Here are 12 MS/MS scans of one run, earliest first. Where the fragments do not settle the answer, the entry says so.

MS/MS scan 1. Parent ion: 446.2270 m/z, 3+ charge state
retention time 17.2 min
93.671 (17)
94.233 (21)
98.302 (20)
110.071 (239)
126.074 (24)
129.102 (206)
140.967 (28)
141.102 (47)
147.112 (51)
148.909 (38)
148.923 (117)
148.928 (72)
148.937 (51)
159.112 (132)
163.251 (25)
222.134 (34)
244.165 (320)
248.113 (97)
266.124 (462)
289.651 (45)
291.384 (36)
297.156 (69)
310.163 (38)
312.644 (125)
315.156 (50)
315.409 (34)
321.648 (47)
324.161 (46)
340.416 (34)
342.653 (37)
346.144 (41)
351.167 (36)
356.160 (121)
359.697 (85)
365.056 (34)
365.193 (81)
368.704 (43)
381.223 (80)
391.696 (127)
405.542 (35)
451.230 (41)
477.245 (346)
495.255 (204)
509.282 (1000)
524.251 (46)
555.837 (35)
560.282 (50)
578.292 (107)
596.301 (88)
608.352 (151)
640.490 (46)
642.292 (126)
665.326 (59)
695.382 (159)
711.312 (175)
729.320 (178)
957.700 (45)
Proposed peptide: (-18.01)-EGKPTM(+15.99)SVGAHPK
Est. probability: 70%
Next best: none
Assigned peaks:
ion	m/z
y5	509.282
int GAH	266.124
b5-H2O	477.245
y2	244.165
imm H	110.071
y1-H2O	129.102
b5	495.255
b7	729.320
b7-H2O	711.312
y7	695.382
y6	608.352
b6	642.292
b6-H2O 2+	312.644
b7-H2O 2+	356.160
b6-CH4SO	578.292
int VGAH	365.193
y3	381.223
b3	297.156
b7-CH4SO	665.326
y1	147.112
b6 2+	321.648
int PTM(+15.99)	346.144

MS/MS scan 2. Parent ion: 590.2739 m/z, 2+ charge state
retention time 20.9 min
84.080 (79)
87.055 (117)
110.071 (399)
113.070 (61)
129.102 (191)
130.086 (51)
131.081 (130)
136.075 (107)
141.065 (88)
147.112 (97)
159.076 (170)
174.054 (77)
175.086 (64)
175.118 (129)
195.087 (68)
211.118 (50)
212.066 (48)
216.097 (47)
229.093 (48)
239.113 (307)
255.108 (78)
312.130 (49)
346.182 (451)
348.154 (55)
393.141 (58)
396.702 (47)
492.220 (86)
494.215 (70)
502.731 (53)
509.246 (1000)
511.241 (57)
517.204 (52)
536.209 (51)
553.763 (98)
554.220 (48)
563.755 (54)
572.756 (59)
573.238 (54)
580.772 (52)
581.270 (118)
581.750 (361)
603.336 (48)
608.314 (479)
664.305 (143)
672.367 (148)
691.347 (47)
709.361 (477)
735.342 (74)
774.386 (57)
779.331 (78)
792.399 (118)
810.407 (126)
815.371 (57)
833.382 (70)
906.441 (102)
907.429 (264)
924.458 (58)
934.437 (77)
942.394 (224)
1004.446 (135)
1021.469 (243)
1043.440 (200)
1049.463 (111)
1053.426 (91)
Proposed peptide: GTNN(-17.03)TTVYGNR
Est. probability: 50%
Next best: GTN(-17.03)NTTVYGNR (25%)
These differ only in where the modification sits.
Assigned peaks under the best match:
ion	m/z
y4	509.246
y5	608.314
y6	709.361
y3	346.182
y8	907.429
y9	1021.469
b2	159.076
y9-NH3	1004.446
a2	131.081
y1	175.118
y7	810.407
precursor-H2O 2+	581.270
y7-H2O	792.399
imm N	87.055
imm Y	136.075
b2-H2O	141.065
y4-NH3	492.220
b3-H2O	255.108
y9 2+	511.241
b6-H2O	554.220
int NN(-17.03)	212.066
y7-H2O 2+	396.702
int TN	216.097
y6-H2O	691.347

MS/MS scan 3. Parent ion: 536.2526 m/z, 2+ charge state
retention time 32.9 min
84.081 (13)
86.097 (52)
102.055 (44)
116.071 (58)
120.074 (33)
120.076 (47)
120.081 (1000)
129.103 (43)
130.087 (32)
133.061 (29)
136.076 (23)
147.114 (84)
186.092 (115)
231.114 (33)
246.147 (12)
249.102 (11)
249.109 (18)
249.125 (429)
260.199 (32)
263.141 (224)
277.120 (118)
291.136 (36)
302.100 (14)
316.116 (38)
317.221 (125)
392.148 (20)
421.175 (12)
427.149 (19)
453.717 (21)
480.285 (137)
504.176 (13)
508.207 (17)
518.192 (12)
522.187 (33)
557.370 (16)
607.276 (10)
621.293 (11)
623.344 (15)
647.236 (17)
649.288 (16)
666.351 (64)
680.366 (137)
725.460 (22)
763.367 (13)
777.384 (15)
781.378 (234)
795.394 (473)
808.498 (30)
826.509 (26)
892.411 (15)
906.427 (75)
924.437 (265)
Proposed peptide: FEDGE(+14.02)YGIK
Est. probability: 90%
Next best: none
Assigned peaks:
ion	m/z
imm F	120.081
y7	795.394
a2	249.125
y8	924.437
y4	480.285
y6	680.366
y3	317.221
b2	277.120
y1	147.114
y8-H2O	906.427
imm L/I	86.097
imm E	102.055
y1-H2O	129.103
int DGE(+14.02)	316.116
y1-NH3	130.087
y2	260.199
imm Y	136.076
y8-H2O 2+	453.717
b3	392.148
y7-H2O	777.384
y5	623.344
int EDG	302.100
imm K-NH3	84.081
int GE(+14.02)YG	421.175

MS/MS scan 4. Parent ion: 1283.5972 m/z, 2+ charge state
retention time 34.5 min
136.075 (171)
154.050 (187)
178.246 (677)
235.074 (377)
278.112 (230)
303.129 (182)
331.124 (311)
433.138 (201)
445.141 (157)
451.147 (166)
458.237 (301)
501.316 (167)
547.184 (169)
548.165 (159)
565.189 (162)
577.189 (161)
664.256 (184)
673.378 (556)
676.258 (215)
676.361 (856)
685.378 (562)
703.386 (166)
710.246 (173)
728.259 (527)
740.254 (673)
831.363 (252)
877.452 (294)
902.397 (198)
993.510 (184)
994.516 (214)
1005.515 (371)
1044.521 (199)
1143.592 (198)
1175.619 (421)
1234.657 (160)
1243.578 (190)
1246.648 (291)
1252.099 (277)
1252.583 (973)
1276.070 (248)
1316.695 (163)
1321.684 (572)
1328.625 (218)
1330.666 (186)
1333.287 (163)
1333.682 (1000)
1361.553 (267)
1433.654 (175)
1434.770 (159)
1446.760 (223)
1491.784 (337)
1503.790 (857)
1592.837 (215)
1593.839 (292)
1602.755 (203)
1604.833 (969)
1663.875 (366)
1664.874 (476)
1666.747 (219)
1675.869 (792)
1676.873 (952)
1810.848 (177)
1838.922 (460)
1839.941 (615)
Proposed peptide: SM(+15.99)SENYYATGLSAGIQSSWRVS(+27.99)K
Est. probability: 40%
Next best: SM(+15.99)SENYYATGISAGIQSSWRVS(+27.99)K (40%); SM(+15.99)SENYYATGLSAGIQSS(+27.99)WRVSK (5%); SM(+15.99)SENYYATGLSAGIQS(+27.99)SWRVSK (5%)
Assigned peaks under the best match:
ion	m/z
y12	1333.682
y15	1604.833
y16 isotope	1676.873
y14	1503.790
y16	1675.869
y17 isotope	1839.941
y5-H2O	685.378
b6	728.259
y17	1838.922
y10	1175.619
b2	235.074
y8	1005.515
int SEN	331.124
y7	877.452
y11	1246.648
y13	1446.760
b4-H2O	433.138
b6-CH4SO	664.256
int QSS	303.129
b6-H2O	710.246
imm Y	136.075
b5-H2O	547.184
b4	451.147
y5	703.386
b5	565.189
b5-NH3	548.165

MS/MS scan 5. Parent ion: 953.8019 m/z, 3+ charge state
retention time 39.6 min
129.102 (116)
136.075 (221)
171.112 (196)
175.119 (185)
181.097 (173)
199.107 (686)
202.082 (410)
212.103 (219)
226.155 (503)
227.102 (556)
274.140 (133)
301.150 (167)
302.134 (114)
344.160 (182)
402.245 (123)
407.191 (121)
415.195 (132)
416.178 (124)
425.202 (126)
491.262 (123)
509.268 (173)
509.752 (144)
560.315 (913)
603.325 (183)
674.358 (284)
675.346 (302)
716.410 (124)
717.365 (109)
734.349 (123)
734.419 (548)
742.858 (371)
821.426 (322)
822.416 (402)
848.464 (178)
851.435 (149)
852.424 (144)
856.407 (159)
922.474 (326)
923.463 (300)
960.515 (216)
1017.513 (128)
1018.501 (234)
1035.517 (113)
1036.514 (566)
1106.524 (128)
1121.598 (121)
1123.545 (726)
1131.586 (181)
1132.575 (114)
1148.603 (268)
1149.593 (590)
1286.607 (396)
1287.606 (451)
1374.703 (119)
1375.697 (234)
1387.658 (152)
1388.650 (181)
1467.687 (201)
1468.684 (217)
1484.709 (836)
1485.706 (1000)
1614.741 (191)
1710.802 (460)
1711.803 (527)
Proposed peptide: SNVN(+0.98)PKPNPSLPEPTYSNTFNGTGGIR
Est. probability: 20%
Next best: SNVNPKPNPSLPEPTYSNTFNGTGGIR isolated at M+1 (15%); SNVNPKPN(+0.98)PSLPEPTYSNTFNGTGGIR (10%)
Assigned peaks under the best match:
ion	m/z
y14 isotope	1485.706
y6	560.315
y14	1484.709
y11	1123.545
int PT	199.107
b11	1149.593
b10	1036.514
int PE	227.102
y16 isotope	1711.803
int PK	226.155
y16	1710.802
y12 isotope	1287.606
b2	202.082
y12	1286.607
y14 2+	742.858
y9	922.474
y8	821.426
y7	674.358
b10-H2O	1018.501
b13	1375.697
imm Y	136.075
int PN	212.103
y14-NH3 isotope	1468.684
y14-NH3	1467.687
int GI	171.112
y1	175.119
b11-H2O	1131.586
y13 isotope	1388.650
int PT-H2O	181.097
int PNPSL	509.268
b3	301.150
y13	1387.658
b8	852.424
b10-H2O 2+	509.752
y11-NH3	1106.524
int PEPT	425.202
b4	416.178
y4	402.245
y14-NH3 2+	734.349
a11	1121.598

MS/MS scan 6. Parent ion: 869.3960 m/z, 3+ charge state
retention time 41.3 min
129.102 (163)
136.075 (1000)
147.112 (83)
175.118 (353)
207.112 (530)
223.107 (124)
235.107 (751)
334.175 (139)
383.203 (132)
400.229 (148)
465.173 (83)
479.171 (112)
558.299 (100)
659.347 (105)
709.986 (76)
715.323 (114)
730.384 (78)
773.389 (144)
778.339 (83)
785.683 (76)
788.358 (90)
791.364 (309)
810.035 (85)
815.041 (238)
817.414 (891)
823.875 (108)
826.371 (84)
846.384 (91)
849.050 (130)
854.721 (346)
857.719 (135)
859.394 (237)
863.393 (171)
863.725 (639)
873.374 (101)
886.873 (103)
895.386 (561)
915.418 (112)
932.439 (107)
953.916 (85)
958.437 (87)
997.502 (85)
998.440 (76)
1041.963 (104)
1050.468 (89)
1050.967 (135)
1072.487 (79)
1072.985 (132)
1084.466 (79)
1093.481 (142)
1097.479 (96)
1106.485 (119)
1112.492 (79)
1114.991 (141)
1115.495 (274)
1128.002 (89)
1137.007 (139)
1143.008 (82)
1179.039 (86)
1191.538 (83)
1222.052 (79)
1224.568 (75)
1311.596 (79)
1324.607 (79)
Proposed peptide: unknown

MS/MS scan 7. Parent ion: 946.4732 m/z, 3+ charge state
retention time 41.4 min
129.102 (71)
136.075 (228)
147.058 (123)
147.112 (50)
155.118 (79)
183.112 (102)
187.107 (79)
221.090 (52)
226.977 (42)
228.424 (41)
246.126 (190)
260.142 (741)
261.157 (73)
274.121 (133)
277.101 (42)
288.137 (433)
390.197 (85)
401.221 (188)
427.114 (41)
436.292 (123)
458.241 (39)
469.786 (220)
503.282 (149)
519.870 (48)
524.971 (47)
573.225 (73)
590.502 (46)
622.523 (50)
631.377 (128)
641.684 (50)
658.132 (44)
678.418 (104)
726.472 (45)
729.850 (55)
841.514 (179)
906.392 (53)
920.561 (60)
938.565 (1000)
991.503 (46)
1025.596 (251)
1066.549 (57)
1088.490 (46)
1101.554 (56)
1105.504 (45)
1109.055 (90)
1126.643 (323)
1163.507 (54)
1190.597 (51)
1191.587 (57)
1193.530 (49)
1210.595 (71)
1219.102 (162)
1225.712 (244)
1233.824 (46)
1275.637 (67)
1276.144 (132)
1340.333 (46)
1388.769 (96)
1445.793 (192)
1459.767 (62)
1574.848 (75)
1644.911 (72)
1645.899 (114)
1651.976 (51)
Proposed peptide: C(+71.04)LIGYSNNQEAQGYVTSPPLKLEGGK
Est. probability: 75%
Next best: none
Assigned peaks:
ion	m/z
y9	938.565
a2	260.142
b2	288.137
y11	1126.643
y10	1025.596
y12	1225.712
imm Y	136.075
y9 2+	469.786
y14	1445.793
b3	401.221
y8	841.514
y23 2+	1219.102
y5	503.282
y24 2+ isotope	1276.144
y6	631.377
a1	147.058
int PPLK	436.292
int PPLKLE	678.418
y13	1388.769
y21 2+	1109.055
y4	390.197
y2-NH3	187.107
y3	261.157
y16	1644.911
y23-NH3 2+	1210.595
y1-H2O	129.102
y24 2+	1275.637
y9-H2O	920.561
int GY	221.090
y22 2+	1190.597
y1	147.112
b10	1193.530
b4	458.241

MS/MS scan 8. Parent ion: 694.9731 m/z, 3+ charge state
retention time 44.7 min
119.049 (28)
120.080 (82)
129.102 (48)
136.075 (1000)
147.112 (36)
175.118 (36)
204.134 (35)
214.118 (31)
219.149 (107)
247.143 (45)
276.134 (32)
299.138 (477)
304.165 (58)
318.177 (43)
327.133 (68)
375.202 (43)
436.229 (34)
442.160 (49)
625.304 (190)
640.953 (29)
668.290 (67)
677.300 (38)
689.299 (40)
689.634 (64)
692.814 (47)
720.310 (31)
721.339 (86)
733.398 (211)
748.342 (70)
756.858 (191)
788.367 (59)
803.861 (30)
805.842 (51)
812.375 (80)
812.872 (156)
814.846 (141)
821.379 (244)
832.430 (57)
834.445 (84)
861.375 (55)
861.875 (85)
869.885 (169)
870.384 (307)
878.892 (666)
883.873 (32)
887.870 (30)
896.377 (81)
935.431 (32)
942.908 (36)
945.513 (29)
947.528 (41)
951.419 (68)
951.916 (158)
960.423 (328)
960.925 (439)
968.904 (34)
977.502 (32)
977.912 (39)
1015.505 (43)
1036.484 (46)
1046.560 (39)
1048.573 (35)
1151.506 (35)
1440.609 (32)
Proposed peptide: YYDEAGNLINGQFIENGK and a calcium ion in place of two protons (+37.947 Da), position not fixed by the fragments
Est. probability: 40%
Next best: none
Assigned peaks:
ion	m/z
imm Y	136.075
y16 2+	878.892
a2	299.138
y17 2+ isotope	960.925
y17 2+	960.423
y16-NH3 2+	870.384
y15 2+	821.379
y14 2+	756.858
y16-H2O 2+	869.885
y17-NH3 2+	951.916
y15-NH3 2+	812.872
y13 2+	721.339
imm F	120.080
y15-H2O 2+	812.375
y14-NH3 2+	748.342
b2	327.133
y17-H2O 2+	951.419
precursor-NH3 3+ isotope	689.634
b3	442.160
y1-H2O	129.102
y3	318.177
precursor-NH3 3+	689.299
y1	147.112
y2	204.134
int QF	276.134

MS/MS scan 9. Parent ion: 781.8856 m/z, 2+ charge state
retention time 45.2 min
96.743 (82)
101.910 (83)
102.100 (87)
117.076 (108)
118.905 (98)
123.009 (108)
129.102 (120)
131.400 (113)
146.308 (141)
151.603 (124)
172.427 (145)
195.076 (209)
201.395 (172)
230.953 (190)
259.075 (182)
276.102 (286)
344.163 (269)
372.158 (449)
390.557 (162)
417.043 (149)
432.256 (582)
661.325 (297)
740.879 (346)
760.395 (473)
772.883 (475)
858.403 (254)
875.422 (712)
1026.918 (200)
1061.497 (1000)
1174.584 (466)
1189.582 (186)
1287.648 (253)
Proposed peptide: QM(+15.99)LLWDVNN(+0.98)GISR
Est. probability: 98%
Next best: none
Protein: Urocanate hydratase (hutU, A0A2A6EE48)
Assigned peaks:
ion	m/z
y9	1061.497
y8	875.422
y4	432.256
precursor-H2O 2+	772.883
y7	760.395
y10	1174.584
b3-NH3	372.158
y6	661.325
b2	276.102
y8-NH3	858.403
b2-NH3	259.075

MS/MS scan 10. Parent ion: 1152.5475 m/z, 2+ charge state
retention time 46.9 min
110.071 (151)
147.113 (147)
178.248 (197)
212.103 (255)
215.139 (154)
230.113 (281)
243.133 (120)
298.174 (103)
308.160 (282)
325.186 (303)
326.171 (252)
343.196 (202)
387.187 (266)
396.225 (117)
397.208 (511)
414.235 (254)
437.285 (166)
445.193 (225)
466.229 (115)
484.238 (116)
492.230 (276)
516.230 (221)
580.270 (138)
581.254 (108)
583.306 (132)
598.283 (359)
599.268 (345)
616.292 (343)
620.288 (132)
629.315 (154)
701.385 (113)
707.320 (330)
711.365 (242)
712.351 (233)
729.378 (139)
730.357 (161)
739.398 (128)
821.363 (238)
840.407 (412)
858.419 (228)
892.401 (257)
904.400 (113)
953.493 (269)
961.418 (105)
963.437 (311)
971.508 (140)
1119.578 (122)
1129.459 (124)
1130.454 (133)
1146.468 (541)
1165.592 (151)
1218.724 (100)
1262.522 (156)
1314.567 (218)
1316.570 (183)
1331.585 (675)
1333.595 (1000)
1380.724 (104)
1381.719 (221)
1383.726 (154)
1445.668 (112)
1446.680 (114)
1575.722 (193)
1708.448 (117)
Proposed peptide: QTLASDIEIPAW(+15.99)AANSQSEEK
Est. probability: 65%
Next best: QTLASDIEIP(+15.99)AWAANSQSEEK (5%)
These differ only in where the modification sits.
Assigned peaks under the best match:
ion	m/z
y12	1333.595
b4-NH3	397.208
b8-H2O	840.407
b6-H2O	598.283
b6-NH3	599.268
b6	616.292
y6	707.320
y9	963.437
b3-H2O	325.186
b2	230.113
y4	492.230
b9-H2O	953.493
y3-H2O	387.187
y8	892.401
b2-H2O	212.103
b4	414.235
b3-NH3	326.171
b7-H2O	711.365
y7	821.363
b7-NH3	712.351
b8	858.419
int SDIE	445.193
b3	343.196
y14	1575.722
y12-NH3	1316.570
int TL	215.139
y1	147.113
b9	971.508
b7	729.378
y5	620.288
int IE	243.133
b4-H2O	396.225
b5-NH3	484.238
y13	1446.680
a7	701.385

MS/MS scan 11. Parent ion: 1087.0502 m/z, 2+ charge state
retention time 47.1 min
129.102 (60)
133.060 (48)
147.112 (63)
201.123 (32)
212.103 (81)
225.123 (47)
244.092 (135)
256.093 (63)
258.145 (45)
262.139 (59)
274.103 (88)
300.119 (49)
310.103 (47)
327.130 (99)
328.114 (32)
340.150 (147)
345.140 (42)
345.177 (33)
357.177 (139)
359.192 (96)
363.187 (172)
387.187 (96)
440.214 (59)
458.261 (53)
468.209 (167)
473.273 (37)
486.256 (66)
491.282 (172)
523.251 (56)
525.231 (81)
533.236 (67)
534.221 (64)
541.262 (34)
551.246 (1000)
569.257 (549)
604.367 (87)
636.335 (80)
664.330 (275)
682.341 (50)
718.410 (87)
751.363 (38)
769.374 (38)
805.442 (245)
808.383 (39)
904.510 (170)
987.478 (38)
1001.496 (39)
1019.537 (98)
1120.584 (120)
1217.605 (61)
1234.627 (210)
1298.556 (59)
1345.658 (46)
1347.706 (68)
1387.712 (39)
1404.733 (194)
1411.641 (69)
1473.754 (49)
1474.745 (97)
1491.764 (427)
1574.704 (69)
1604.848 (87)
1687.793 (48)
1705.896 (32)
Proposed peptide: (-18.01)-ELDQTISGLNTDVSNLKTDK
Est. probability: 75%
Next best: none
Assigned peaks:
ion	m/z
b5-H2O	551.246
b5	569.257
y14	1491.764
b6-H2O	664.330
y7	805.442
y11	1234.627
y13	1404.733
y4	491.282
y3	363.187
y8	904.510
b4	468.209
b3	340.150
int LDQ	357.177
int DQ	244.092
y10	1120.584
int DQT-H2O	327.130
y9	1019.537
y14-NH3	1474.745
int TISG	359.192
y15	1604.848
y6	718.410
y5	604.367
y12	1347.706
y1	147.112
y11-NH3	1217.605
y1-H2O	129.102
y2	262.139
a4	440.214
int LKTD	458.261
b6	682.341
y14-H2O	1473.754
b2	225.123
int ISG	258.145
int DQT	345.140
b8-H2O	808.383
y13-NH3	1387.712
b7-H2O	751.363
b7	769.374
y4-H2O	473.273
a5	541.262
y3-H2O	345.177
int IS	201.123
y16	1705.896

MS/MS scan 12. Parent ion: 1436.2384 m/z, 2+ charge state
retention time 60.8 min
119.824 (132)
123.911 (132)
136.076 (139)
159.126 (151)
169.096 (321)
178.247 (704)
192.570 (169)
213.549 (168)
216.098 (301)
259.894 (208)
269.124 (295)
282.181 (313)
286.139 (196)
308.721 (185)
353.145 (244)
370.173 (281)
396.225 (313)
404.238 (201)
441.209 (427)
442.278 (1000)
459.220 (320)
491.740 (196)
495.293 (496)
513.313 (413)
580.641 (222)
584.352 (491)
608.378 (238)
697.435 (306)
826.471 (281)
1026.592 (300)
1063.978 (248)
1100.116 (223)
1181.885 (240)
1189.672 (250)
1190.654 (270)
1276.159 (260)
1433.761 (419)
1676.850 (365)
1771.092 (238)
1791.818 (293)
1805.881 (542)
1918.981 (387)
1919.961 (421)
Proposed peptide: TNATAPAINVLENETE(+14.02)YTVELAAPGLR
Est. probability: 85%
Next best: none
Assigned peaks:
ion	m/z
y4	442.278
y16	1805.881
int PAINV	495.293
y6	584.352
b5-H2O	441.209
y13	1433.761
y5	513.313
y17	1918.981
y15	1676.850
int AP	169.096
b5	459.220
int PAI	282.181
int PAIN	396.225
y7	697.435
b2	216.098
y10	1026.592
b3-H2O	269.124
y8	826.471
b4-H2O	370.173
int PAINVL	608.378
imm Y	136.076

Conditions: Species of origin: Prevotella intermedia ATCC 25611 = DSM 20706. Proteins were cut into peptides with trypsin. What were the spectra measured on? Orbitrap Fusion Lumos.